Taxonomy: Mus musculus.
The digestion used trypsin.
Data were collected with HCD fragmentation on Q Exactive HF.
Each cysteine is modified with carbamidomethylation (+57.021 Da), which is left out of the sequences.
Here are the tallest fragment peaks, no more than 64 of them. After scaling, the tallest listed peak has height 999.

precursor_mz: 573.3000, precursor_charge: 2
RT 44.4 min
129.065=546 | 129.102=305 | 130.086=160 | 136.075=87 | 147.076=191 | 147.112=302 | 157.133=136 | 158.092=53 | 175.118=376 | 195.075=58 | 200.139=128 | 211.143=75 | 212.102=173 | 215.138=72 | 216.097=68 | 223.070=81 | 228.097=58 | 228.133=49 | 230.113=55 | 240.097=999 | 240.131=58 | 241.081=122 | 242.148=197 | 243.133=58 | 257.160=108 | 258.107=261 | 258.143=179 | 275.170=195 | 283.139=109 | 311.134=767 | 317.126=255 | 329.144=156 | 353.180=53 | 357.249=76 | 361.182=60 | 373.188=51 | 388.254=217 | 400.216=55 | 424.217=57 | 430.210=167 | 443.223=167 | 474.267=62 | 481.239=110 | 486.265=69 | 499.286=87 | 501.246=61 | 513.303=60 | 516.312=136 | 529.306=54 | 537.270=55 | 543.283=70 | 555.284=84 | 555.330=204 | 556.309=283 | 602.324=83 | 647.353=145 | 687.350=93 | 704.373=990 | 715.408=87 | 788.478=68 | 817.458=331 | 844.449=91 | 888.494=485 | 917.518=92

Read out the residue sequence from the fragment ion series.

From precursor m/z 573.3000 and charge 2+, the neutral mass comes to 1144.585 Da.

Beginning at water plus a proton (19.018), read the y ions from the C-terminus:
y1 147.112: +128.094 = K
y2 275.170: +128.058 = Q
y3 388.254: +113.084 = L/I
y4 516.312: +128.058 = Q
y5 647.353: +131.041 = M
y6 704.373: +57.020 = G
y7 817.458: +113.085 = L/I
y8 888.494: +71.036 = A
Between the last y ion and the whole peptide (MH+): 257.10 = tentatively A + W, or C(+57.02) + P, or E + Q, order unknown

The b series goes from the N-terminus, and its starting value is a proton (1.007):
b2 258.107: +257.100 = tentatively A + W, or C(+57.02) + P, or E + Q, order unknown
b3 329.144: +71.037 = A

Sequence with mass gaps: (257.100 Da)ALGMQLQK. Any L could be I.

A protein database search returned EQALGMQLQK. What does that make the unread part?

257.100: EQ, 257.101 by calculation
The whole peptide comes to 1144.591 Da, against 1144.585 measured.

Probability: 0.99
Annotated peaks: 129.102 = y1-H2O+; 130.086 = y1-NH3+; 147.112 = y1+; 230.113 = a2+; 240.097 = b2-H2O+; 241.081 = b2-NH3+; 242.148 = internal-QL; 257.160 = y2-H2O+; 258.107 = b2+; 258.143 = y2-NH3+; 275.170 = y2+; 311.134 = b3-H2O+; 317.126 = internal-GMQ; 329.144 = b3+; 373.188 = internal-MQL; 388.254 = y3+; 424.217 = b4-H2O+; 430.210 = internal-LGMQ; 481.239 = b5-H2O+; 499.286 = y4-NH3+; 501.246 = internal-MQLQ; 516.312 = y4+; 647.353 = y5+; 687.350 = y6-NH3+; 704.373 = y6+; 817.458 = y7+; 888.494 = y8+